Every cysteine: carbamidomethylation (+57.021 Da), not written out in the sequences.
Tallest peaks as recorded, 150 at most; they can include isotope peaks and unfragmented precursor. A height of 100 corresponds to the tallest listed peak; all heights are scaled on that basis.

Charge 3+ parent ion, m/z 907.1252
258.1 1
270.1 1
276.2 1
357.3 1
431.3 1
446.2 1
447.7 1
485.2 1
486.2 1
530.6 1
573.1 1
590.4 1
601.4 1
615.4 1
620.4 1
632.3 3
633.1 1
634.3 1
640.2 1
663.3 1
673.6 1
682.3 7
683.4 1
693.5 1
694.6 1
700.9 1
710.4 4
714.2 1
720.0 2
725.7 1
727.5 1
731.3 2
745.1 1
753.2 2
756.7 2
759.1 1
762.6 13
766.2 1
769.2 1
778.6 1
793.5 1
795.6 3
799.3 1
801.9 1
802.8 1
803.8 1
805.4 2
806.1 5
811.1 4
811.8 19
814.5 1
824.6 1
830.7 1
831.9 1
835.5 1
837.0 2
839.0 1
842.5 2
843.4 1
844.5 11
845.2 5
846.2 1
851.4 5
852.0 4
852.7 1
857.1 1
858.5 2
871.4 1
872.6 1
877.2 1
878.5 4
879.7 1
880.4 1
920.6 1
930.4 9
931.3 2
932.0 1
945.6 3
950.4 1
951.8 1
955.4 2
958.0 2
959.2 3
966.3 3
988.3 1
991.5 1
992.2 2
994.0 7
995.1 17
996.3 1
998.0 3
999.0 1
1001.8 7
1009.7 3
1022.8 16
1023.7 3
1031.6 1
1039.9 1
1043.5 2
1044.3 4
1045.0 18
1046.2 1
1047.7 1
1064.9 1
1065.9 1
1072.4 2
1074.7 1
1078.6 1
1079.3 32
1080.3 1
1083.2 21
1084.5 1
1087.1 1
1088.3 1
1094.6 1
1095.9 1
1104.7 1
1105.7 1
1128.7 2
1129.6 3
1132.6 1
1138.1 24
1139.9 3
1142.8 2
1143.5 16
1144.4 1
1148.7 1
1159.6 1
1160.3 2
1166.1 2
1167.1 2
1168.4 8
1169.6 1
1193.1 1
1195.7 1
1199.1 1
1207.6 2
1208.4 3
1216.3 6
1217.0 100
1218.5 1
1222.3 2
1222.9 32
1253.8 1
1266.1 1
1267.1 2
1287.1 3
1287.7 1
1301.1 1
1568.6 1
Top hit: TSVPGIYAAGDCRRGQSLVVWGIQE 0.99
Formula: C118H187N35O37S
Theoretical neutral mass: 2718.3548 Da
Error: -0.4 ppm
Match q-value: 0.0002
Protein's organism: Schizosaccharomyces pombe
Measured neutral mass: 2718.354 Da
Ion assignments:
| m/z | ion |
|---|---|
| 632.3 | y5 |
| 844.5 | y14(2+) |
| 930.4 | y16(2+) |
| 966.3 | y17(2+) |
| 1001.8 | y18(2+) |
| 1083.2 | y19(2+) |
| 1168.4 | y21(2+) |
| 1217.0 | y22(2+) |
| 811.8 | y22(3+) |
| 945.6 | b18(2+) |
| 995.1 | b19(2+) |
| 1166.1 | b22(2+) |
| 1222.9 | b23(2+) |
| 1207.6 | y22-H2O(2+) |
| 1128.7 | b21-H2O(2+) |
| 633.1 | y5+i |

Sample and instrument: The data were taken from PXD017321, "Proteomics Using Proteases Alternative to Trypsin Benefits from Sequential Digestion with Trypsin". Taxonomy: Schizosaccharomyces pombe OY26. Conditions of this sample: strain: oy26; material: whole cell lysate; extract: in-gel digest with GluC. The proteins had been digested by Glu-C. The mass spectrometer used was LTQ Orbitrap Elite, with CID as the fragmentation method. Fragment tolerance: 0.5 m/z.